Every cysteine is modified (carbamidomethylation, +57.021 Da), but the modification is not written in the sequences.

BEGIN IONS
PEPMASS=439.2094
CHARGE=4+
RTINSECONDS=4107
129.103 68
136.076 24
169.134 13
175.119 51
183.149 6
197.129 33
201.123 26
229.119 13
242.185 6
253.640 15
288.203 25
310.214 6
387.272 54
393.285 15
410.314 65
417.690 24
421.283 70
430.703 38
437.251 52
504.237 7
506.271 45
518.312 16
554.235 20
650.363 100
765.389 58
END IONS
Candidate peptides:
- HMVGGHSAGASDEMVLR 0.90
Molecular formula: C71H116N24O24S2 | Precursor mass error: +2.8 ppm | Share of listed intensity explained: 22% | From protein: L-threonine dehydratase (ilvA-II, Q88CN1) | Position in protein: 411-427 | Residues the ladder does not order: H1-G9, A10-D12
Labelled peaks: {"y1": 175.119, "y2": 288.203, "y3": 387.272, "b9^2": 417.690, "y4": 518.312, "b12^2": 554.235}

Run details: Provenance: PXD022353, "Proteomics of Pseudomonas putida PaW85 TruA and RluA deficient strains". The origin of the sample is Pseudomonas putida KT2440. The protein sample was treated with trypsin for digestion. Mass spectrometer used: LTQ Orbitrap XL.